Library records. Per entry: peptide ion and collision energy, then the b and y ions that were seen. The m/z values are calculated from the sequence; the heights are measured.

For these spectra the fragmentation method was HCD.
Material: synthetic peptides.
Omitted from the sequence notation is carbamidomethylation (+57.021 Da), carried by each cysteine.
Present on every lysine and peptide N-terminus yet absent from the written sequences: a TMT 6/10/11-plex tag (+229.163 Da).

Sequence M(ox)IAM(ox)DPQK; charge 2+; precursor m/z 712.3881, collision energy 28
[601.39, 999] <y3>
[823.39, 320] <b5>
[377.21, 70] <b1>
[376.28, 60] <y1>
[490.29, 40] <b2>
[561.33, 30] <b3>
[716.41, 20] <y4>
[863.45, 20] <y5>
[934.49, 20] <y6>
[1047.57, 20] <y7>
[708.36, 10] <b4>

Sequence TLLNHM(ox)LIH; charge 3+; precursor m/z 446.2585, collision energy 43
[156.08, 999] <y1>
[671.43, 629] <b4>
[444.30, 599] <b2>
[331.22, 500] <b1>
[382.24, 360] <y3>
[557.39, 350] <b3>
[269.16, 110] <y2>
[404.75, 110] <b5 2+>
[478.27, 20] <b6 2+>
[808.49, 20] <b5>

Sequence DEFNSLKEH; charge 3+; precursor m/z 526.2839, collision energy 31
[156.08, 999] <y1>
[711.39, 869] <b8 2+>
[646.87, 559] <b7 2+>
[642.38, 210] <y3>
[321.69, 180] <y3 2+>
[285.12, 170] <y2>
[474.24, 160] <b2>
[421.75, 130] <y5 2+>
[621.31, 130] <b3>
[735.35, 120] <b4>
[822.38, 110] <b5>
[378.23, 100] <y4 2+>
[345.20, 70] <b1>
[478.77, 40] <y6 2+>
[552.31, 40] <y7 2+>
[755.46, 40] <y4>
[842.49, 30] <y5>
[616.83, 20] <y8 2+>
[935.47, 20] <b6>

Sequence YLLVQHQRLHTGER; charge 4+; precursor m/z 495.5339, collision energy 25
[567.30, 999] <y9 2+>
[619.40, 777] <b3>
[631.33, 777] <y10 2+>
[498.77, 370] <y8 2+>
[506.32, 370] <b2>
[718.47, 333] <b4>
[680.86, 222] <y11 2+>
[378.54, 185] <y9 3+>
[454.24, 148] <y11 3+>
[462.23, 148] <y4>
[506.63, 148] <b10 3+>
[846.53, 148] <b5>
[175.12, 111] <y1>
[492.30, 111] <b6 2+>
[602.34, 111] <b13 3+>
[393.23, 74] <b1>
[421.22, 74] <y10 3+>
[434.74, 74] <y7 2+>
[556.33, 74] <b7 2+>
[361.18, 37] <y3>
[423.25, 37] <b8 3+>
[460.95, 37] <b9 3+>
[690.92, 37] <b9 2+>
[737.41, 37] <y12 2+>

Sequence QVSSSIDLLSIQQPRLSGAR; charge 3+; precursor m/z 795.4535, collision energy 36
[946.50, 999] <b7>
[719.93, 988] <y13 2+>
[175.12, 517] <y1>
[358.23, 449] <b1>
[1014.07, 449] <y19 2+>
[964.53, 438] <y18 2+>
[1105.62, 314] <b19 2+>
[1059.59, 303] <b8>
[718.39, 270] <b5>
[457.30, 213] <b2>
[544.33, 146] <b3>
[777.44, 146] <y14 2+>
[921.02, 135] <y17 2+>
[1070.10, 135] <b18 2+>
[631.36, 123] <b4>
[1172.67, 112] <b9>
[831.48, 101] <b6>
[833.98, 90] <y15 2+>
[877.50, 90] <y16 2+>
[378.73, 79] <y7 2+>
[663.39, 79] <y12 2+>
[756.45, 79] <y7>
[1259.70, 79] <b10>
[390.21, 67] <y4>
[503.29, 67] <y5>
[606.84, 67] <y11 2+>
[884.51, 56] <y8>
[1012.56, 56] <y9>
[1212.68, 56] <y11>
[303.18, 45] <y3>
[563.33, 45] <y10 2+>
[941.53, 45] <b15 2+>
[1041.59, 45] <b17 2+>
[1438.85, 34] <y13>
[442.76, 22] <y8 2+>
[506.79, 22] <y9 2+>
[659.39, 22] <y6>

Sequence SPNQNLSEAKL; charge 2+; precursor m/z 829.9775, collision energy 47
[317.20, 999] <b1>
[560.40, 330] <y3>
[770.40, 330] <b5>
[489.36, 300] <y2>
[528.30, 250] <b3>
[776.47, 240] <y5>
[656.36, 190] <b4>
[689.44, 120] <y4>
[889.56, 80] <y6>
[883.48, 60] <b6>
[970.52, 50] <b7>
[1003.60, 50] <y7>
[1099.56, 50] <b8>
[1170.60, 30] <b9>

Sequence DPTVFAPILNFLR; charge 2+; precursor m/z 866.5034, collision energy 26
[345.20, 999] <b1>
[1387.81, 639] <y12>
[1090.64, 200] <y9>
[860.47, 190] <b6>
[642.37, 170] <b4>
[872.54, 150] <y7>
[789.43, 120] <b5>
[175.12, 100] <y1>
[943.57, 100] <y8>
[543.30, 50] <b3>
[694.41, 50] <y12 2+>
[1557.89, 50] <b12>
[1189.71, 40] <y10>
[1070.61, 30] <b8>
[1183.69, 30] <b9>
[442.25, 20] <b2>
[1290.76, 20] <y11>
[1297.74, 20] <b10>
[1444.80, 20] <b11>
[435.27, 10] <y3>
[549.31, 10] <y4>
[662.40, 10] <y5>

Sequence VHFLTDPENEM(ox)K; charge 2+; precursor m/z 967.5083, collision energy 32
[942.52, 999] <b6>
[992.49, 500] <y6>
[329.24, 375] <b1>
[466.30, 375] <b2>
[613.37, 312] <b3>
[726.45, 250] <b4>
[376.28, 125] <y1>
[803.39, 125] <y11 2+>
[827.50, 94] <b5>
[523.31, 62] <y2>
[1208.57, 62] <y8>
[1321.65, 62] <y9>
[1468.72, 62] <y10>
[766.40, 31] <y4>
[1107.52, 31] <y7>
[1168.62, 31] <b8>
[1411.71, 31] <b10>
[1605.78, 31] <y11>

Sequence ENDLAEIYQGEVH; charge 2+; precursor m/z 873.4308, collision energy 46
[156.08, 999] <y1>
[588.28, 929] <b3>
[901.45, 450] <b6>
[772.40, 370] <b5>
[701.37, 340] <b4>
[359.21, 130] <b1>
[255.15, 110] <y2>
[473.26, 90] <b2>
[1014.53, 60] <b7>
[441.21, 30] <y4>

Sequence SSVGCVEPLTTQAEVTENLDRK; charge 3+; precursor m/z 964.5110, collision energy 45
[720.35, 999] <b5>
[948.47, 679] <b7>
[404.23, 599] <b2>
[560.32, 539] <b4>
[503.30, 430] <b3>
[819.42, 390] <b6>
[532.38, 360] <y2>
[317.20, 340] <b1>
[266.69, 130] <y2 2+>
[874.53, 90] <y5>
[1104.62, 80] <y7>
[1203.69, 80] <y8>
[1158.60, 60] <b9>
[1403.77, 60] <y10>
[1045.52, 50] <b8>
[1332.73, 50] <y9>
[1003.57, 40] <y6>
[437.77, 30] <y5 2+>
[602.35, 30] <y8 2+>
[647.40, 30] <y3>
[760.49, 30] <y4>
[552.81, 20] <y7 2+>
[1086.59, 20] <y17 2+>
[867.47, 10] <y13 2+>

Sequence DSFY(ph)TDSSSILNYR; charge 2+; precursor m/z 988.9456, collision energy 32
[939.49, 999] <y8>
[345.20, 969] <b1>
[1038.40, 529] <b6>
[175.12, 400] <y1>
[432.23, 310] <b2>
[565.31, 250] <y4>
[579.30, 230] <b3>
[338.18, 210] <y2>
[1632.69, 210] <y13>
[452.23, 200] <y3>
[822.33, 150] <b4>
[765.43, 120] <y6>
[1054.52, 110] <y9>
[1155.56, 110] <y10>
[852.46, 100] <y7>
[678.39, 80] <y5>
[1398.59, 80] <y11>
[1545.66, 80] <y12>
[923.37, 70] <b5>
[1525.67, 60] <b11>
[1802.77, 60] <b13>
[1125.43, 50] <b7>
[1299.50, 40] <b9>
[1639.71, 40] <b12>
[1412.58, 30] <b10>
[1212.47, 20] <b8>